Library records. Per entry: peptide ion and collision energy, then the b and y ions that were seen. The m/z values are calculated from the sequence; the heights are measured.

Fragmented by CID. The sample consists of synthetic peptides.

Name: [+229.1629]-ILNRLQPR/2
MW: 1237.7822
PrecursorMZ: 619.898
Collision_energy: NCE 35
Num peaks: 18
272.172 50 y2
343.254 45 b1
363.745 18 b4^2+
400.230 18 y3
420.287 9 b5^2+
448.775 14 y7^2+
456.338 36 b2
484.316 59 b6^2+
513.314 68 y4
532.843 59 b7^2+
570.381 100 b3
669.415 23 y5
726.482 55 b4
783.458 23 y6
839.566 23 b5
896.542 32 y7
967.625 82 b6
1064.678 45 b7

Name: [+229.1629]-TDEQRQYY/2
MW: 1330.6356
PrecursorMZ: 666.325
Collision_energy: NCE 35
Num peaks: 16
331.218 9 b1
345.145 6 y2
379.185 1 y5^2+
430.227 40 b5^2+
446.245 100 b2
473.203 2 y3
494.256 31 b6^2+
575.287 97 b3
575.788 46 b7^2+
629.304 6 y4
703.346 20 b4
757.363 72 y5
859.447 10 b5
886.405 72 y6
987.506 2 b6
1001.432 11 y7

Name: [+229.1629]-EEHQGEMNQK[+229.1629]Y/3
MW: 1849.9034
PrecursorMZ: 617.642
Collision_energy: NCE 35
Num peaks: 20
313.161 7 b3^2+
359.213 7 b1
377.190 30 b4^2+
405.701 22 b5^2+
456.744 15 y5^2+
470.222 100 b6^2+
488.255 15 b2
521.265 7 y6^2+
535.742 48 b7^2+
539.339 37 y2
592.764 26 b8^2+
625.314 41 b3
656.793 41 b9^2+
667.398 22 y3
753.373 7 b4
781.441 37 y4
912.481 19 y5
939.437 4 b6
1070.477 4 b7
1098.545 11 y7

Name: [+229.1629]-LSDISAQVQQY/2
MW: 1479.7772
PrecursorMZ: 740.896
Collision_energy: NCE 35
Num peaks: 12
310.140 19 y2
438.198 27 y3
537.267 15 y4
545.313 8 b3
658.397 42 b4
665.325 19 y5
745.429 12 b5
816.466 31 b6
823.394 23 y7
944.525 54 b7
1043.593 100 b8
1171.652 46 b9

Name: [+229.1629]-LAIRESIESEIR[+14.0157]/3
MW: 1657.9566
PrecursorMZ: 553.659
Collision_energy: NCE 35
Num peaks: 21
189.135 5 y1
302.219 37 y2
342.242 5 b4^2+
343.254 8 b1
406.763 3 b5^2+
414.291 3 b2
431.261 1 y3
450.279 3 b6^2+
506.821 2 b7^2+
518.293 7 y4
527.375 4 b3
571.343 13 b8^2+
614.859 9 b9^2+
623.344 1 y10^2+
647.336 5 y5
658.862 18 y11^2+
679.380 100 b10^2+
735.922 17 b11^2+
760.420 2 y6
847.452 2 y7
976.495 2 y8

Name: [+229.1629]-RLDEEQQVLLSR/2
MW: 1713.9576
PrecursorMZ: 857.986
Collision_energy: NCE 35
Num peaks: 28
262.151 1 y2
358.227 2 y6^2+
375.235 2 y3
386.271 10 b1
488.319 3 y4
499.355 5 b2
500.767 1 b6^2+
551.299 4 y9^2+
564.796 27 b7^2+
587.388 4 y5
614.382 100 b3
670.872 35 b9^2+
715.446 6 y6
727.414 16 b10^2+
743.425 14 b4
770.930 15 b11^2+
843.505 24 y7
872.468 12 b5
972.547 24 y8
1000.526 4 b6
1101.590 82 y9
1128.585 7 b7
1216.617 9 y10
1227.653 8 b8
1329.701 17 y11
1340.737 7 b9
1453.821 6 b10
1540.853 9 b11

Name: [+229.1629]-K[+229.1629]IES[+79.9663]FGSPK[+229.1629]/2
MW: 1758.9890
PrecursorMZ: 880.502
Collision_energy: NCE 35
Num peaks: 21
376.276 27 y1
473.328 100 y2
498.780 9 b4^2+
560.361 11 y3
572.314 4 b5^2+
587.428 30 b1
600.825 4 b6^2+
617.382 16 y4
644.341 4 b7^2+
692.868 36 b8^2+
700.512 16 b2
764.450 52 y5
829.555 46 b3
931.449 10 y6
996.553 3 b4
1060.491 1 y7
1143.622 1 b5
1173.575 7 y8
1200.643 9 b6
1287.675 9 b7
1384.728 2 b8

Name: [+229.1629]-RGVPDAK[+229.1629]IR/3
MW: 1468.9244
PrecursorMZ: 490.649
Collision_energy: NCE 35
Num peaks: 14
175.119 3 y1
358.753 100 y4^2+
377.724 6 b5^2+
386.271 2 b1
413.243 6 b6^2+
443.293 1 b2
464.793 2 y6^2+
514.327 1 y7^2+
542.361 5 b3
591.872 4 b7^2+
639.414 2 b4
648.414 11 b8^2+
716.498 1 y4
754.441 33 b5

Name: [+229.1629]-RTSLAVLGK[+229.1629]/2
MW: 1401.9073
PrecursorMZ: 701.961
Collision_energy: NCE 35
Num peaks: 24
344.221 51 b4^2+
358.747 3 y5^2+
376.276 50 y1
379.740 2 b5^2+
386.271 39 b1
415.289 2 y6^2+
429.274 7 b6^2+
433.297 94 y2
458.805 3 y7^2+
485.816 7 b7^2+
487.319 7 b2
514.327 5 b8^2+
546.381 100 y3
574.351 7 b3
645.450 50 y4
687.435 37 b4
716.487 36 y5
758.472 26 b5
829.571 44 y6
857.541 48 b6
916.603 40 y7
970.625 52 b7
1017.651 100 y8
1027.646 29 b8

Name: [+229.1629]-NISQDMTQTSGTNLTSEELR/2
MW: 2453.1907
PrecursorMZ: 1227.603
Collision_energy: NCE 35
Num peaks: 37
344.213 7 b1
417.246 6 y3
457.297 13 b2
544.329 9 b3
546.288 3 y4
560.286 2 y10^2+
603.802 1 y11^2+
633.320 17 y5
654.326 3 y12^2+
672.388 17 b4
718.355 3 y13^2+
734.368 12 y6
787.415 100 b5
847.452 8 y7
891.912 2 y16^2+
918.455 18 b6
961.495 13 y8
1019.503 18 b7
1056.000 3 y19^2+
1062.543 8 y9
1119.564 25 y10
1147.562 49 b8
1206.596 33 y11
1248.609 10 b9
1307.644 29 y12
1335.641 11 b10
1392.663 4 b11
1435.702 10 y13
1493.710 4 b12
1536.750 21 y14
1607.753 13 b13
1667.791 62 y15
1720.837 8 b14
1782.817 12 y16
1821.885 4 b15
1910.876 6 y17
1997.908 15 y18

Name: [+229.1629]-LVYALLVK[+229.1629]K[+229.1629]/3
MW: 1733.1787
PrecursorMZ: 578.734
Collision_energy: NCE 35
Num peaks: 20
188.642 1 y1^2+
343.254 9 b1
367.270 6 y2^2+
376.276 35 y1
442.323 9 b2
473.347 16 y4^2+
529.889 11 y5^2+
565.407 17 y6^2+
605.386 6 b3
646.939 19 y7^2+
676.423 8 b4
679.962 15 b8^2+
696.473 21 y8^2+
733.534 8 y2
789.507 100 b5
832.602 5 y3
902.591 3 b6
945.686 2 y4
1001.660 4 b7
1058.770 1 y5